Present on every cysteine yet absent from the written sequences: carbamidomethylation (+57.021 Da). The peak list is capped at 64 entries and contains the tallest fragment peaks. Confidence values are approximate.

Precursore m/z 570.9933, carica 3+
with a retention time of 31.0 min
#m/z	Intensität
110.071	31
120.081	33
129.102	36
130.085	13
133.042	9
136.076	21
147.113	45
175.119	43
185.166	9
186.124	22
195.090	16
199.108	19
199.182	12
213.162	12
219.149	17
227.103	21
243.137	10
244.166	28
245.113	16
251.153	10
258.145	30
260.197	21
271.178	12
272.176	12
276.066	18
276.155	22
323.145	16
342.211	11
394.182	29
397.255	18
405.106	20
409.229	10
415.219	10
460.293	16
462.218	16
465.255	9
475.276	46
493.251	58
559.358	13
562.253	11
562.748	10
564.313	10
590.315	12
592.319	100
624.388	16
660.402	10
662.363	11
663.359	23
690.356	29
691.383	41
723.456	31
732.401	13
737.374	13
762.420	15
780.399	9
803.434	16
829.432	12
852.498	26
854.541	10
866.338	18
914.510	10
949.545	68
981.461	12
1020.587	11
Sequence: GHQAVVVAPEVNLHIK
Reliability: very high, 99%
Modified residues: none
Elemental formula: C77H127N23O21
Calculated mass: 1709.9577 Da
Cleavages seen: 13 of 15
Source protein: UDP-glucuronosyltransferase (UGT1A6, F6RHS8)
Taxon: Bos taurus
Observed mass: 1709.958 Da
Residues the ladder does not order: G1-H2, N12-L13
Fragment ions: 110.071 = immonium H, 129.102 = y1-H2O, 130.085 = y1-NH3, 147.113 = y1, 195.090 = b2, 199.108 = internal PE-CO, 227.103 = internal PE, 260.197 = y2, 323.145 = b3, 394.182 = b4, 397.255 = y3, 465.255 = a5, 475.276 = y8^2+, 493.251 = b5, 592.319 = b6, 624.388 = y5, 690.356 = internal PEVNLH, 691.383 = b7, 723.456 = y6, 762.420 = b8, 852.498 = y7, 949.545 = y8, 1020.587 = y9

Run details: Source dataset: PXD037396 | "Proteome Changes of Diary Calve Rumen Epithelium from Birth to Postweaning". Species sampled: Bos taurus. The sample: strain: Holstein; material: rumen epithelium. Proteolytic enzyme: trypsin. Fragment spectra were generated by HCD and measured on Q Exactive HF.